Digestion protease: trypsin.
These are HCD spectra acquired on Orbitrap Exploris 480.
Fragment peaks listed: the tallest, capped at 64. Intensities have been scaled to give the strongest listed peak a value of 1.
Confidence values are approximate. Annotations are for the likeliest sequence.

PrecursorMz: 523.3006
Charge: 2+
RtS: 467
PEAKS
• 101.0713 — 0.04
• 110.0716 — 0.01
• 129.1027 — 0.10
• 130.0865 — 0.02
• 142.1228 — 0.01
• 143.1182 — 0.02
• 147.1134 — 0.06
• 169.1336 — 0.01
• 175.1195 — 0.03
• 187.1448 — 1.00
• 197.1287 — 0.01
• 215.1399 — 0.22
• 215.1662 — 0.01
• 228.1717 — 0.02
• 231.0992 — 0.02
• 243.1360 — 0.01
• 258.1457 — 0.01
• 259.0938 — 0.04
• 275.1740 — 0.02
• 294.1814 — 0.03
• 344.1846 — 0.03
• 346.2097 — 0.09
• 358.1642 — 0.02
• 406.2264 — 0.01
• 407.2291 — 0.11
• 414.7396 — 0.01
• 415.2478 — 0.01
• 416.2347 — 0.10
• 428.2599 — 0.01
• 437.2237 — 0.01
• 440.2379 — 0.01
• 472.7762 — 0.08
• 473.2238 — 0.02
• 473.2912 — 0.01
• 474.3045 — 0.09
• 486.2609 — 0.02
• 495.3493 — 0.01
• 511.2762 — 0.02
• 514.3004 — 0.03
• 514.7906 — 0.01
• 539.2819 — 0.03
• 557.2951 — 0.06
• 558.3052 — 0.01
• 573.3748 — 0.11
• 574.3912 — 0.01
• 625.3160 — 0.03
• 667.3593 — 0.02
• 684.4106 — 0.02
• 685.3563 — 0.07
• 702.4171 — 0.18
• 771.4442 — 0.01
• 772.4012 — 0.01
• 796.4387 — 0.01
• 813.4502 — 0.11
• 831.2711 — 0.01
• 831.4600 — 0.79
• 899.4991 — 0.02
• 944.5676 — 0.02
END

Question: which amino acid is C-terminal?
K, lysine.

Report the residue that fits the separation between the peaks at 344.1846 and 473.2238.
The residue matching the gap of 129.0392 is glutamate (E), residue mass 129.0426.

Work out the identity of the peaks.
y1 +K = 147.1134; y2 +Q = 275.1740; y3 +A = 346.2097; y4 +K = 474.3045; y5 +V = 573.3748; y6 +E = 702.4171; y7 +E = 831.4600; y7++ = 416.2347; y8++ +I = 472.7762; b2 +TI = 215.1399; b3 +E = 344.1846; b4 +E = 473.2238; y1-H2O = 129.1027; y1-NH3 = 130.0865; y2-NH3 = 258.1457; y6-H2O = 684.4106; y7-H2O = 813.4502; y7-H2O++ = 407.2291; b2-H2O = 197.1287; a2 = 187.1448; prec-H2O++ = 514.3004; prec-NH3++ = 514.7906; VK internal = 228.1717; EE-CO internal = 231.0992; IE internal = 243.1360; EE internal = 259.0938; EEV internal = 358.1642; EEVK internal = 486.2609; immonium Q = 101.0713

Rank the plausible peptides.
TIEEVKAQK 0.99

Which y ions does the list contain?
y1, y2, y3, y4, y5, y6, y7 and y8.

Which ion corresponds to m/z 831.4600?
m/z 831.4600: y7, the last 7 residues (EEVKAQK), charge 1+.

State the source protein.
ATP/GTP-binding site motif A (P-loop):HypB/UreG, nucleotide-binding:Hydrogenase accessory protein HypB (MMP1520, Q6LX33, Methanococcus maripaludis), residues 216 to 224.